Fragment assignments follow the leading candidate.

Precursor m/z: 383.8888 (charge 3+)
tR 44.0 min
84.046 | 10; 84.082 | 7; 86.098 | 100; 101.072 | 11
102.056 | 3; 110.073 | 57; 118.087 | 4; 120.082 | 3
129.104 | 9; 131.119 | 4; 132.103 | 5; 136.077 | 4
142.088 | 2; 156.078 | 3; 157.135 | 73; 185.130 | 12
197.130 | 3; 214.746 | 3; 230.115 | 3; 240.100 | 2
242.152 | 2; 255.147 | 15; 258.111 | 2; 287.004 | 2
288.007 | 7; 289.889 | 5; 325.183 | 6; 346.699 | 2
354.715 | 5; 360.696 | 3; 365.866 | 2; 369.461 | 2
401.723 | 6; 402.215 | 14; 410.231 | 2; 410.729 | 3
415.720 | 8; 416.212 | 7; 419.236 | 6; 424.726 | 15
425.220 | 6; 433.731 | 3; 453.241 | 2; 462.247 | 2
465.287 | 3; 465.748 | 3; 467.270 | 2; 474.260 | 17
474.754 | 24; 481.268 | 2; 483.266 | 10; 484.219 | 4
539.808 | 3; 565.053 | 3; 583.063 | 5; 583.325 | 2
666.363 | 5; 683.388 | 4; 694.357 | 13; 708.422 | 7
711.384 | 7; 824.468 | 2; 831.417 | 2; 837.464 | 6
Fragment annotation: 84.05 immonium E-H2O, 86.10 immonium L/I, 101.07 immonium Q, 102.06 immonium E, 110.07 immonium H, 118.09 y1, 157.14 a2, 185.13 b2, 230.12 internal-QE-CO, 240.10 internal-QE-H2O, 242.15 internal-LQ, 255.15 y2, 258.11 internal-QE, 354.72 y6^2, 410.23 y7-H2O^2, 419.24 y7^2, 465.29 y4, 474.26 y8-H2O^2, 474.75 y8-NH3^2, 483.27 y8^2, 539.81 y9^2, 708.42 y6, 837.46 y7
Matches:
- ALQESRPLHV, probability 0.99
Mods: none
Calculated monoisotopic mass: 1148.6302 Da
Explained intensity: 66%
Cleavages seen: 7 of 9
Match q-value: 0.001
From protein: Exopolyphosphatase PRUNE1 (PRUNE1, Q86TP1)
Species: Homo sapiens
Order taken from the database: S5-R6, P7-L8

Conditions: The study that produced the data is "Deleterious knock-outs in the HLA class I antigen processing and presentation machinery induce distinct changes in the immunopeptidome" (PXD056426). Sample organism: Homo sapiens. The peptides were analyzed without enzymatic digestion. Fragmentation was carried out by HCD, with Q Exactive HF as the instrument.